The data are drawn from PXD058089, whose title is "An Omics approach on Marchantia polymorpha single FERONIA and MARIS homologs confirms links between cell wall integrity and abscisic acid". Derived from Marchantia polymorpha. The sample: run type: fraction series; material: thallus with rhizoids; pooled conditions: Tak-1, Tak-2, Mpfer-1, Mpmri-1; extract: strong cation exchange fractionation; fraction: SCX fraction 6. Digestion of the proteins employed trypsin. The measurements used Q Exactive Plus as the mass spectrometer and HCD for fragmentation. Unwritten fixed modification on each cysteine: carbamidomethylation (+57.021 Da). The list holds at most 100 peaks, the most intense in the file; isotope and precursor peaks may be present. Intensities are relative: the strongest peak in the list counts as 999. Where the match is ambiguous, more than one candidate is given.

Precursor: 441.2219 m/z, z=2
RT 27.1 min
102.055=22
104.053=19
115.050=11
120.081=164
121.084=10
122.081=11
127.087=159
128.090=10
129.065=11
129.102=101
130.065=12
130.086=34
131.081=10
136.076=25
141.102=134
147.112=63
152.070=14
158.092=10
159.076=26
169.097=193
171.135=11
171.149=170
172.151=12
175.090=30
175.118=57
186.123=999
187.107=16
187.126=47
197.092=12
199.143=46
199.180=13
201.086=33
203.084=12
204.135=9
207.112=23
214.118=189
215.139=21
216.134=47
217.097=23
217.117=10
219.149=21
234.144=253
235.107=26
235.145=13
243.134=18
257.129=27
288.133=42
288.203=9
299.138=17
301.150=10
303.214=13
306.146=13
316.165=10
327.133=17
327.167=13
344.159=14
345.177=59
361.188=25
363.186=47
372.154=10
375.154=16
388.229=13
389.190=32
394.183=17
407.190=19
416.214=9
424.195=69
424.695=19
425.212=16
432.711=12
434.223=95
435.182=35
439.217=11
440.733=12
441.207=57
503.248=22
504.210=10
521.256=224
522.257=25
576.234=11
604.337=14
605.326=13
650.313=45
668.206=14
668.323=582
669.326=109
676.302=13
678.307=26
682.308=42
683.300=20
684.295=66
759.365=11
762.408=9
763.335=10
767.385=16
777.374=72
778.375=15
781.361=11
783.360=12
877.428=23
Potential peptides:
* NVFSAESK	firm, 99%
Precursor mass error: +0.2 ppm
Intensity explained: 65%
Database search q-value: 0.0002
Order not fixed by the main ion series: none
Peak assignments:
Imm-E: 102.055
Imm-F: 120.081
Imm-F M+1: 121.084
y1-H2O: 129.102
y1-NH3: 130.086
SA-CO internal: 131.081
y1: 147.112
SA internal: 159.076
a2: 186.123
a2 M+1: 187.126
b2-NH3: 197.092
AE internal: 201.086
FS-CO internal: 207.112
b2: 214.118
y2-H2O: 216.134
FS-H2O internal: 217.097
y2-NH3: 217.117
y2: 234.144
FS internal: 235.107
y2 M+1: 235.145
FSA-H2O internal: 288.133
FSA internal: 306.146
b3-NH3: 344.159
y3-H2O: 345.177
b3: 361.188
y3: 363.186
y4-H2O: 416.214
precursor-NH3^2: 432.711
y4: 434.223
y5-H2O: 503.248
y5: 521.256
y5 M+1: 522.257
y6-H2O: 650.313
y6: 668.323
y6 M+1: 669.326
y7: 767.385